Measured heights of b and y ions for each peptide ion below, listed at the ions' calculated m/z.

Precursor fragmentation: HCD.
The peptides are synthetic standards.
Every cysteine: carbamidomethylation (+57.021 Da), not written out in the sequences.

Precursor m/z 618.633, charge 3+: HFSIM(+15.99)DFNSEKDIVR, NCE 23
175.119 = 9.1 y1+
285.135 = 54.5 b2+
387.271 = 9.1 y3+
502.298 = 9.1 y4+
554.293 = 54.5 y9++
734.314 = 18.2 b12++
741.867 = 9.1 y12++
747.313 = 36.4 b6+
785.383 = 100.0 y13++
846.468 = 9.1 y7+
858.917 = 72.7 y14++

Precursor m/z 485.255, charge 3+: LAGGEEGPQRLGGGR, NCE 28
185.128 = 9.0 b2+
420.744 = 2.0 y8++
449.254 = 10.0 y9++
513.776 = 8.0 y10++
578.297 = 3.0 y11++
606.808 = 7.0 y12++
635.318 = 100.0 y13++
670.837 = 54.0 y14++

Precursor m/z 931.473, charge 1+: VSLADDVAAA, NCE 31
187.108 = 22.2 b2+
300.192 = 18.5 b3+
371.229 = 32.1 b4+
486.256 = 39.5 b5+
601.283 = 100.0 b6+
700.351 = 14.8 b7+
771.388 = 17.3 b8+

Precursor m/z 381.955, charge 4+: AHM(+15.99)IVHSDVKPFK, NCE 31
147.113 = 42.0 y1+
196.121 = 18.0 y3++
209.103 = 60.0 b2+
235.115 = 3.0 b4++
294.181 = 39.0 y2+
309.702 = 20.0 y5++
353.179 = 11.0 b6++
356.139 = 20.0 b3+
391.234 = 100.0 y3+
396.695 = 3.0 b7++
410.732 = 5.0 y7++
454.208 = 42.0 b8++
469.223 = 15.0 b4+
479.261 = 15.0 y8++
485.259 = 3.0 y12+++
519.329 = 14.0 y4+
528.795 = 3.0 y9++
568.291 = 11.0 b5+
618.397 = 3.0 y5+
733.424 = 4.0 y6+
820.456 = 5.0 y7+

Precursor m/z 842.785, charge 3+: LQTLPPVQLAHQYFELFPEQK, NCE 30
147.113 = 2.3 y1+
242.150 = 40.9 b2+
275.171 = 10.2 y2+
343.198 = 29.5 b3+
501.267 = 64.8 y4+
648.335 = 12.5 y5+
761.419 = 6.8 y6+
890.462 = 2.3 y7+
987.510 = 5.7 y16++
1036.036 = 100.0 y17++
1037.530 = 9.1 y8+
1092.578 = 5.7 y18++
1143.102 = 6.8 y19++
1200.594 = 5.7 y9+
1328.652 = 2.3 y10+
1465.711 = 2.3 y11+
1536.748 = 2.3 y12+

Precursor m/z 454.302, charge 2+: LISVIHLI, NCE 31
132.102 = 23.0 y1+
227.175 = 37.0 b2+
245.186 = 7.0 y2+
314.207 = 4.0 b3+
382.245 = 94.0 y3+
495.329 = 21.0 y4+
594.397 = 8.0 y5+
663.419 = 19.0 b6+
681.429 = 100.0 y6+
794.513 = 12.0 y7+

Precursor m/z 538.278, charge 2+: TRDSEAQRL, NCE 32
132.102 = 8.0 y1+
258.156 = 23.0 b2+
288.203 = 8.0 y2+
295.132 = 2.0 b5++
330.651 = 3.0 b6++
373.183 = 35.0 b3+
394.680 = 5.0 b7++
416.262 = 8.0 y3+
460.215 = 19.0 b4+
472.731 = 72.0 b8++
487.299 = 55.0 y4+
487.754 = 18.0 y8++
589.258 = 65.0 b5+
616.341 = 15.0 y5+
660.295 = 48.0 b6+
703.373 = 60.0 y6+
788.353 = 43.0 b7+
818.400 = 100.0 y7+

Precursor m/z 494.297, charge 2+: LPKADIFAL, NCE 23
132.102 = 55.0 y1+
203.139 = 71.0 y2+
211.144 = 4.0 b2+
339.239 = 2.0 b3+
350.207 = 8.0 y3+
393.231 = 18.0 b7++
410.276 = 1.0 b4+
428.750 = 49.0 b8++
437.755 = 28.0 y8++
525.303 = 7.0 b5+
638.387 = 28.0 b6+
777.451 = 10.0 y7+
785.456 = 100.0 b7+
856.493 = 89.0 b8+
874.503 = 26.0 y8+

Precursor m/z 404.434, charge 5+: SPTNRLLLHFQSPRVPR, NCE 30
175.119 = 10.0 y1+
185.092 = 5.0 b2+
186.124 = 1.0 y3++
272.172 = 6.0 y2+
312.701 = 3.0 y5++
329.523 = 4.0 y8+++
356.217 = 11.0 y6++
371.240 = 3.0 y3+
375.209 = 38.0 y9+++
412.904 = 5.0 y10+++
420.246 = 31.0 y7++
448.272 = 15.0 b8++
450.598 = 2.0 y11+++
493.780 = 100.0 y8++
540.327 = 2.0 y13+++
562.310 = 50.0 y9++
578.341 = 12.0 y14+++
612.023 = 35.0 y15+++
615.348 = 12.0 b16+++
618.852 = 14.0 y10++
675.394 = 2.0 y11++
731.936 = 2.0 y12++
895.536 = 1.0 b8+

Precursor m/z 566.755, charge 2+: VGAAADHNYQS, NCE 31
106.050 = 15.0 y1+
157.097 = 100.0 b2+
228.134 = 74.0 b3+
234.108 = 21.0 y2+
299.171 = 23.0 b4+
368.672 = 7.0 b8++
370.208 = 7.0 b5+
397.172 = 3.0 y3+
450.204 = 20.0 b9++
485.235 = 2.0 b6+
511.215 = 3.0 y4+
514.233 = 13.0 b10++
622.294 = 7.0 b7+
648.274 = 12.0 y5+
736.337 = 30.0 b8+
763.301 = 12.0 y6+
834.338 = 26.0 y7+
899.401 = 70.0 b9+
905.375 = 28.0 y8+
976.412 = 20.0 y9+
1027.459 = 9.0 b10+
1033.433 = 54.0 y10+

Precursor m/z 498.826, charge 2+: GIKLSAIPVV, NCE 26
118.086 = 8.0 y1+
217.155 = 3.0 y2+
314.207 = 53.0 y3+
342.226 = 3.0 b7++
390.753 = 26.0 b8++
412.292 = 3.0 b4+
427.292 = 1.0 y4+
440.287 = 2.0 b9++
499.324 = 4.0 b5+
570.361 = 13.0 b6+
683.445 = 100.0 b7+
780.498 = 1.0 b8+
826.540 = 3.0 y8+
879.566 = 13.0 b9+

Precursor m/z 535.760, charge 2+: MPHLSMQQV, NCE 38
118.086 = 54.4 y1+
240.125 = 2.9 b4++
246.145 = 17.7 y2+
283.641 = 11.8 b5++
366.159 = 94.1 b3+
413.191 = 7.4 b7++
479.243 = 51.5 b4+
566.276 = 100.0 b5+
697.316 = 44.1 b6+
825.375 = 30.9 b7+
953.433 = 4.4 b8+